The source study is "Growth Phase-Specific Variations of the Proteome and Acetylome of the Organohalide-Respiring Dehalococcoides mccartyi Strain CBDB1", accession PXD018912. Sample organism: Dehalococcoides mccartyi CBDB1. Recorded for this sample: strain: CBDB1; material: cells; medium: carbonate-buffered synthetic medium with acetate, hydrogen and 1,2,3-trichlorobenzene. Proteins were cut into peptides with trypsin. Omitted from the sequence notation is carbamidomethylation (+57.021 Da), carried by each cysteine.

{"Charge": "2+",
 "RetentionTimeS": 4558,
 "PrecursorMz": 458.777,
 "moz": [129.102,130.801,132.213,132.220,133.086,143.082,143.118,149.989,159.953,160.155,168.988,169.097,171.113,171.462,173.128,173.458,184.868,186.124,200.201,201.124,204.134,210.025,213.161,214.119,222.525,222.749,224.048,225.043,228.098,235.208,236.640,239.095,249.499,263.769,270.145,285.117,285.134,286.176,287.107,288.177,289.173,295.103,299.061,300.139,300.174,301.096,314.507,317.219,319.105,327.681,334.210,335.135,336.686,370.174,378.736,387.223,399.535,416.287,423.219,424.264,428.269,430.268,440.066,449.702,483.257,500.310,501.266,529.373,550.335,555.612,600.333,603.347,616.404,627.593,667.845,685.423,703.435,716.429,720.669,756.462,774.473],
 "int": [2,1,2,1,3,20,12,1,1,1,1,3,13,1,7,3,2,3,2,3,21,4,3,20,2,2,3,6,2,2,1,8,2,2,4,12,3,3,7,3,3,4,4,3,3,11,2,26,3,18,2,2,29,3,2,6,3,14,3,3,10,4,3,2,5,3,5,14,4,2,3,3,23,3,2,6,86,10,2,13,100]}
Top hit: [+43.0058]-VASSLVLGK - 0.80
Annotation:
- y2, 204.134
- y3, 317.219
- y4, 416.287
- y5, 529.373
- y6, 616.404
- y7, 703.435
- y8, 774.473
- b1, 143.082
- b2, 214.119
- b5, 501.266
- b6, 600.333
- y1-18, 129.102
- y7-18, 685.423
- y8-18, 756.462
- y8-18^2, 378.736
- b4-18, 370.174
- b5-18, 483.257
- a2, 186.124
- int LG-28, 143.118
- int LG, 171.113
- int SL-28, 173.128
- int SL, 201.124
- int LV, 213.161
- int SSLV, 387.223